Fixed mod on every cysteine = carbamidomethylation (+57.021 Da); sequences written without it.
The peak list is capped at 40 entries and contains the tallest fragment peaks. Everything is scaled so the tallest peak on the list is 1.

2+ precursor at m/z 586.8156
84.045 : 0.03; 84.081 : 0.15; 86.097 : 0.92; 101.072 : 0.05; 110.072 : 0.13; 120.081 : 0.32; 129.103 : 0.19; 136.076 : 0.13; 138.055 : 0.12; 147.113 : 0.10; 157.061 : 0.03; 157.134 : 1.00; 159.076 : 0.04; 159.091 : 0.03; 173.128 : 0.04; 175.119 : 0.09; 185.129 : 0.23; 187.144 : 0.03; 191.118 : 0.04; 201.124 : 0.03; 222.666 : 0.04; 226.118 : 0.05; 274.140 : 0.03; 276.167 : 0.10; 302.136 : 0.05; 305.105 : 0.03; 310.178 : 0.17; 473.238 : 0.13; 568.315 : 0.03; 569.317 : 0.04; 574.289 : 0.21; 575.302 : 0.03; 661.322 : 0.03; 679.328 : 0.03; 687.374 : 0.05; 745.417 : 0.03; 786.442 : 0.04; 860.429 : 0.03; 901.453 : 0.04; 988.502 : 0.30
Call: AISDVITYYK (prob. 99%)
Mods: none; Formula: C55H85N11O17; Theoretical neutral mass: 1171.6125 Da; Precursor mass error: +3.5 ppm; Explained intensity: 72%; Bond coverage: 7 of 9; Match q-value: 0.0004; Protein match: Alanine--tRNA ligase (ALA1, A0A8S8ZG11); Location: 1005-1014; Protein's organism: Sordaria macrospora; Measured neutral mass: 1171.617 Da; Order taken from the database: A1-I2, S3-D4
Ion assignments: 84.081: immonium K-NH3, 86.097: immonium L/I, 129.103: y1-H2O, 136.076: immonium Y, 147.113: y1, 157.134: a2, 173.128: internal IS-CO, 185.129: b2, 201.124: internal IS, 302.136: internal SDV, 310.178: y2, 473.238: y3, 574.289: y4, 687.374: y5, 786.442: y6, 988.502: y8

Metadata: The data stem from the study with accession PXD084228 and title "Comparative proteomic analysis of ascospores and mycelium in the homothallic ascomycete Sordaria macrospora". The sample was prepared from Sordaria macrospora. Peptides were generated by digestion with trypsin. Fragmentation: HCD; instrument: Q Exactive HF.